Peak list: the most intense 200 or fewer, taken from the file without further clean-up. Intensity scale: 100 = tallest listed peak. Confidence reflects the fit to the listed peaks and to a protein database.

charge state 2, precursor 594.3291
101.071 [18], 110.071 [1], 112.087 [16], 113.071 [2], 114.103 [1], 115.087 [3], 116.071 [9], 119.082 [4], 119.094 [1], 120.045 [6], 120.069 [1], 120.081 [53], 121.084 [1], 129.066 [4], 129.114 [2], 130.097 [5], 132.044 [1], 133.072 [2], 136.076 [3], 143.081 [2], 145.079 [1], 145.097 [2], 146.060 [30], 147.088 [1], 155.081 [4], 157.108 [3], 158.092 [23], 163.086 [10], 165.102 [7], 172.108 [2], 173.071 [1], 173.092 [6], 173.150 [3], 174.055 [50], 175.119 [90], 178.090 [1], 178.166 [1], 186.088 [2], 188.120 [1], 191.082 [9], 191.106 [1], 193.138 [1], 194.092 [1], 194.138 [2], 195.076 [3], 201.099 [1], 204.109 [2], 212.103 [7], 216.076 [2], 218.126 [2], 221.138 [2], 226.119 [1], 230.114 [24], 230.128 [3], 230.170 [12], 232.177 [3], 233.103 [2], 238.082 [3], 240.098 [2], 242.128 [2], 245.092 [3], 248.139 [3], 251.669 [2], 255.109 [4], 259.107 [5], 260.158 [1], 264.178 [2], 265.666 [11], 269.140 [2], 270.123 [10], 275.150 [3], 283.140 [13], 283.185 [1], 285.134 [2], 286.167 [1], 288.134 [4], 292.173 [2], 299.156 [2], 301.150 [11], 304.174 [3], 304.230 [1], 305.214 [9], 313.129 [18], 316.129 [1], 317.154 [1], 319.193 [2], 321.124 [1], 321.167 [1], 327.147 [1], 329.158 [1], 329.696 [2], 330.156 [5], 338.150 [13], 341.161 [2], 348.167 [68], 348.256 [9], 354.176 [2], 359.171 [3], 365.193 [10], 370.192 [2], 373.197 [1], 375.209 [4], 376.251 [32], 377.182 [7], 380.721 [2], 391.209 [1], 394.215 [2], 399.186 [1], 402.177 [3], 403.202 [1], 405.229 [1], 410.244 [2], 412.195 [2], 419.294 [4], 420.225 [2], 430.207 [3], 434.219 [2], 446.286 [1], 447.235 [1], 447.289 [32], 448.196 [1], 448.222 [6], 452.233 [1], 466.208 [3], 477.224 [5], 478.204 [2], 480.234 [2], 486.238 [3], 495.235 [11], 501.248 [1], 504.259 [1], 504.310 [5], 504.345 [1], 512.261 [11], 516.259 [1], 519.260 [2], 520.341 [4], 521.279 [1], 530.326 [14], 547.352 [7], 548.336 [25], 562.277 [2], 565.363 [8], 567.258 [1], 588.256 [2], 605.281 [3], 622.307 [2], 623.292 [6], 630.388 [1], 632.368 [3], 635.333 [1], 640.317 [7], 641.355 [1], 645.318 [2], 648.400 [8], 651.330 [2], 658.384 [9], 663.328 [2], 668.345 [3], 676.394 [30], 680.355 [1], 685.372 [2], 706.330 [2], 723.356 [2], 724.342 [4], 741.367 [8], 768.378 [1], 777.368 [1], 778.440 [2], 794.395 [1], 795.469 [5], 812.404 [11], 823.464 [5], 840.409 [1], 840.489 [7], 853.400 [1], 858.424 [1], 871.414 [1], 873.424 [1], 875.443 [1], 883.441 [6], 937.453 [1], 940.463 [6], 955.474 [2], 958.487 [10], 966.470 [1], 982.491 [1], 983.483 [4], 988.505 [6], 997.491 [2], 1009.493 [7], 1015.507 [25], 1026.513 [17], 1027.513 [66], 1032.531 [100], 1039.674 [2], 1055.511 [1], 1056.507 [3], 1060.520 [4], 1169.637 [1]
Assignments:
- y1, 175.119
- y2, 365.193
- y3, 512.261
- y4, 640.317
- y5, 741.367
- y6, 812.404
- b1, 376.251
- b2, 447.289
- b3, 548.336
- b4, 676.394
- b5, 823.464
- y1-H2O, 157.108
- y1-NH3, 158.092
- y2-NH3, 348.167
- y3-NH3, 495.235
- y4-H2O, 622.307
- y4-NH3, 623.292
- y5-H2O, 723.356
- y5-NH3, 724.342
- y6-H2O, 794.395
- b3-H2O, 530.326
- b4-H2O, 658.384
- a1, 348.256
- a2, 419.294
- a3, 520.341
- a4, 648.400
- a5, 795.469
- ATQ-H2O internal, 283.140
- ATQ internal, 301.150
- TQF-H2O internal, 359.171
- TQF internal, 377.182
- ATQF internal, 448.222
- QFW[Trp->Kynurenin] internal, 466.208
- TQFW[Trp->Kynurenin] internal, 567.258
- imm Q, 101.071
- imm R-NH3, 112.087
- imm F, 120.081
- imm R, 129.114
- cleaved tag, 305.214
- imm F isotope, 121.084
Peptide call: [TMTpro]-AATQFW[Trp->Kynurenin]R
Probability: 0.90
Not ruled out: -
Mods: a TMTpro tag on the N-terminus and oxidation to kynurenine on W6 | Molecular formula: C48[13C]7H83N13[15N]2O14 | Backbone bonds with an ion: 6 of 6 | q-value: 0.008 | Taxon: Homo sapiens | Order not shown by the fragments: none

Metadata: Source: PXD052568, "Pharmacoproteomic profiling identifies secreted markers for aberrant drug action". Species sampled: Homo sapiens. Protease: trypsin.